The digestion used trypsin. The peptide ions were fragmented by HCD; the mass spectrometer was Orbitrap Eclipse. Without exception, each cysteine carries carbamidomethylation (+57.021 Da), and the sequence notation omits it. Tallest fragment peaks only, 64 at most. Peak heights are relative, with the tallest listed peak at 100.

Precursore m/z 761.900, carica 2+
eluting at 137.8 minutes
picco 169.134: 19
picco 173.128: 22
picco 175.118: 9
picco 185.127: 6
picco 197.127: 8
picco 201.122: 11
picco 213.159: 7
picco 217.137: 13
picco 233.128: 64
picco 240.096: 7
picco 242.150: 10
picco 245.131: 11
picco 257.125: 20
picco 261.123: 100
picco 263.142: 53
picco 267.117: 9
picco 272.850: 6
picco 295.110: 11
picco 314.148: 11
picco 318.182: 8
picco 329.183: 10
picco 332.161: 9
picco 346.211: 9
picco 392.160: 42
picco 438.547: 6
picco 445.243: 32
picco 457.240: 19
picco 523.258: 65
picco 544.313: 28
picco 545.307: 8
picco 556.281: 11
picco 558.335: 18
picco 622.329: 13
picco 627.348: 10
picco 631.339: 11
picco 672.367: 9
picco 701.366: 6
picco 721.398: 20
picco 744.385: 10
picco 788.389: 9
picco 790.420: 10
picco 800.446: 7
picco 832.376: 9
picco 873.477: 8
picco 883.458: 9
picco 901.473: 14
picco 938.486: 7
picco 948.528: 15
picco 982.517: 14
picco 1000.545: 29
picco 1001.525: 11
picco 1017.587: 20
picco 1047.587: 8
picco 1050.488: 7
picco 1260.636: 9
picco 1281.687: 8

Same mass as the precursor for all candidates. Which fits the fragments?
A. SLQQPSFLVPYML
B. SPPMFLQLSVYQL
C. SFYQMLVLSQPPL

A

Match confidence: confident
Matched peaks:
* 173.128 = a2
* 201.122 = b2
* 245.131 = y2-H2O
* 263.142 = y2
* 314.148 = internal PSF-H2O
* 329.183 = b3
* 332.161 = internal PSF
* 392.160 = internal PYM
* 445.243 = internal PSFL
* 457.240 = b4
* 523.258 = y4
* 544.313 = internal PSFLV
* 622.329 = y5
* 788.389 = b7
* 873.477 = a8
* 883.458 = b8-H2O
* 901.473 = b8
* 1000.545 = b9